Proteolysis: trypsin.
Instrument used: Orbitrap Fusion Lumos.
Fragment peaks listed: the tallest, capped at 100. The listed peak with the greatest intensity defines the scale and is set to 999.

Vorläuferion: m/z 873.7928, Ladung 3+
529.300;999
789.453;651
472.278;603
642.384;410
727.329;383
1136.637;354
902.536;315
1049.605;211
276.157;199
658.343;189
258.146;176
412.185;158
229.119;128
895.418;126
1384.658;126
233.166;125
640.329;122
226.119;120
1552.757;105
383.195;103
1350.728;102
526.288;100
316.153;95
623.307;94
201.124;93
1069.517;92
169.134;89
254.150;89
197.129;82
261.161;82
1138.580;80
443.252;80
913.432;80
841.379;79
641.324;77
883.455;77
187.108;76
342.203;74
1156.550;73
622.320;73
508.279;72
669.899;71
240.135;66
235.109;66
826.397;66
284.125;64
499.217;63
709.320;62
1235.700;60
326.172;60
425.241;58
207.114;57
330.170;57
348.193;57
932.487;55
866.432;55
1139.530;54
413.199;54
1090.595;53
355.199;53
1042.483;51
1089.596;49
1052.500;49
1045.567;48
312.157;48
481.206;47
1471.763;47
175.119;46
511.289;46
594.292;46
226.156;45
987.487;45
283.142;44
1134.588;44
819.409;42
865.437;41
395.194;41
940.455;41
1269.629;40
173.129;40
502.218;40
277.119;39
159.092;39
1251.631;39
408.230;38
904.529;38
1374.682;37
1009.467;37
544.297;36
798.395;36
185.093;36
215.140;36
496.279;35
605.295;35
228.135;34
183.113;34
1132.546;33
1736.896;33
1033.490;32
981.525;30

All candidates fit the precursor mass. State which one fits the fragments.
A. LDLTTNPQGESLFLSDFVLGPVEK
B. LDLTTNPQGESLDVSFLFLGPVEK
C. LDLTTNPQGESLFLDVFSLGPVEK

B
b and y ions matched: 18 for A, 22 for B and 18 for C.

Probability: 0.99
Identified fragments:
* 276.157 = y2 +EK
* 472.278 = y4 +PV
* 529.300 = y5 +G
* 642.384 = y6 +L
* 789.453 = y7 +F
* 902.536 = y8 +L
* 1049.605 = y9 +F
* 1136.637 = y10 +S
* 1235.700 = y11 +V
* 1350.728 = y12 +D
* 1736.896 = y16
* 981.525 = y18²⁺ +PQ
* 229.119 = b2 +LD
* 342.203 = b3 +L
* 443.252 = b4 +T
* 544.297 = b5 +T
* 658.343 = b6 +N
* 883.455 = b8 +PQ
* 1069.517 = b10 +GE
* 1156.550 = b11 +S
* 1269.629 = b12 +L
* 1384.658 = b13 +D
* 258.146 = y2-H2O
* 511.289 = y5-H2O
* 425.241 = b4-H2O
* 526.288 = b5-H2O
* 640.329 = b6-H2O
* 865.437 = b8-H2O
* 866.432 = b8-NH3
* 1052.500 = b10-NH3
* 1139.530 = b11-NH3
* 1251.631 = b12-H2O
* 1552.757 = b15-H2O
* 201.124 = a2
* 169.134 = PV-CO internal
* 187.108 = VS internal
* 197.129 = PV internal
* 207.114 = SF-CO internal
* 215.140 = LT internal
* 226.119 = PQ internal
* 233.166 = FL-CO internal
* 235.109 = SF internal
* 254.150 = GPV internal
* 261.161 = FL internal
* 283.142 = PQG internal
* 312.157 = DLT-H2O internal
* 316.153 = SLD internal
* 326.172 = PVE internal
* 330.170 = DLT internal
* 348.193 = SFL internal
* 383.195 = GPVE internal
* 408.230 = FLF internal
* 412.185 = PQGE internal
* 499.217 = PQGES internal